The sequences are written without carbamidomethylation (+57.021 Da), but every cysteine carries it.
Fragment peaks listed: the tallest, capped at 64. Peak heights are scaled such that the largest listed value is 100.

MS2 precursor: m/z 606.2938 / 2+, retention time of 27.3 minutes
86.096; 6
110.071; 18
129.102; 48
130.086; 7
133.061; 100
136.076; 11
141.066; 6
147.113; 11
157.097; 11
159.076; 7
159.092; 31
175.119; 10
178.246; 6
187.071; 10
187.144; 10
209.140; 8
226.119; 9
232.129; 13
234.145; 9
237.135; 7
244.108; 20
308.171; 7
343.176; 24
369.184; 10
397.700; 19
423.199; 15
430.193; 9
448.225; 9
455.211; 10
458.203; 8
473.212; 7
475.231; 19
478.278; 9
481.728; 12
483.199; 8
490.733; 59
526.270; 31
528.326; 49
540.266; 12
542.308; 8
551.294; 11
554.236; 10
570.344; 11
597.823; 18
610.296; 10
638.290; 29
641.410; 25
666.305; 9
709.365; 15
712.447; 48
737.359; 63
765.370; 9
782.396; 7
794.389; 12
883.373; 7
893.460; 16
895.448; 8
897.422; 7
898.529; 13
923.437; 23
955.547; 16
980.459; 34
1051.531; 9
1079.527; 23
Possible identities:
1. ADKDAHVWGVN	near certain
Mods: none
Precursor mass error: -0.0 ppm
Matched intensity: 61%
Bonds covered: 8 of 10
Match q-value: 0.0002
Neutral mass: 1210.573 Da
Peptide ends: one end was not made by the enzyme
Explained peaks:
| m/z | ion |
|---|---|
| 133.06 | y1 |
| 737.36 | b7 |
| 490.73 | b9++ |
| 129.10 | internal GV-CO |
| 980.46 | b9 |
| 159.09 | imm. W |
| 638.29 | b6 |
| 343.18 | internal VWG |
| 1079.53 | b10 |
| 923.44 | b8 |
| 244.11 | internal WG |
| 475.23 | y4 |
| 110.07 | imm. H |
| 423.20 | internal DAHV |
| 709.37 | a7 |
| 232.13 | y2 |
| 481.73 | b9-H2O++ |
| 540.27 | b10++ |
| 157.10 | internal GV |
| 369.18 | b7++ |
| 187.07 | b2 |
| 610.30 | a6 |
| 1051.53 | a10 |
| 430.19 | b4 |
| 765.37 | y7-NH3 |
| 458.20 | y4-NH3 |
| 895.45 | a8 |
| 209.14 | internal HV-CO |
| 237.14 | internal HV |
| 308.17 | internal AHV |
| 782.40 | y7 |
| 897.42 | y8 |
| 159.08 | a2 |

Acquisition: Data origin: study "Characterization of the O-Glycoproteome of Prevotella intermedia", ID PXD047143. Species sampled: Prevotella intermedia ATCC 25611 = DSM 20706. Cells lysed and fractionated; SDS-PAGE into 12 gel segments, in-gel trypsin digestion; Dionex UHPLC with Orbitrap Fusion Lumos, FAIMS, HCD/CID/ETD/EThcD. The sample: strain: ATCC 25611. The digest was prepared with trypsin. Instrument of acquisition: Orbitrap Fusion Lumos.